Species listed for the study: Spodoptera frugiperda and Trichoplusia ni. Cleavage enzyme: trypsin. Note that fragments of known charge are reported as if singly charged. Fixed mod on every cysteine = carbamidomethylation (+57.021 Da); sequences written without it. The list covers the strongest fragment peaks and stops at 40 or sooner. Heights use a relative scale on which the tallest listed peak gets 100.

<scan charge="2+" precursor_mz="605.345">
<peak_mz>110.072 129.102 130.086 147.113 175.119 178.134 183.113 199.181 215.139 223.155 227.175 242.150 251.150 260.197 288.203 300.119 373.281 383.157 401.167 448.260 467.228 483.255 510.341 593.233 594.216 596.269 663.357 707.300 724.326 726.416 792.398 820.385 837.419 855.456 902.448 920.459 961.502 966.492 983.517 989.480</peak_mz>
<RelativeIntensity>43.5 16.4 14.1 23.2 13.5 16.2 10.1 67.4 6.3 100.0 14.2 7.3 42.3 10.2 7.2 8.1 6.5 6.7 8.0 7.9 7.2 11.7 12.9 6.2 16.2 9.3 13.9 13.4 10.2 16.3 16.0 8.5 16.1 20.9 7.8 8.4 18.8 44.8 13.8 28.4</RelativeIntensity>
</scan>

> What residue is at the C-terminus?
It is lysine (K).

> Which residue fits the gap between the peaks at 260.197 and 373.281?
Gap: 113.084 | Match: leucine or isoleucine (L/I) | Residue mass: 113.084

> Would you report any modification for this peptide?
No reportable modification.

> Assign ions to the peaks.
y1 +K 147.113
y2 +L 260.197
y3 +L 373.281
y4 +H 510.341
y6 +SE 726.416
y7 +E 855.456
y8 +Q 983.517
b2 +LL 227.175
b7 837.419
y1-18 129.102
y1-17 130.086
y8-17 966.492
y8-18^2 483.255
b7-17 820.385
a2 199.181
internal HL-28 223.155
internal LQ 242.150
internal HL 251.150
internal SEHL 467.228
immonium H 110.072

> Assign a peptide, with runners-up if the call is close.
- LLQESEHLLK, 0.99

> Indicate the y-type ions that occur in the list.
y1, y2, y3, y4, y6, y7 and y8.

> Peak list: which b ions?
b2 and b7.

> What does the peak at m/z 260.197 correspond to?
The identity of the m/z 260.197 peak is y2: the last 2 residues (LK), charge 1+.

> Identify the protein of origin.
Chromodomain Y-like protein (LOC118281732, A0A9R0DKR2, Spodoptera frugiperda), residues 335 to 344; the same sequence is also encoded elsewhere (other genes: 1).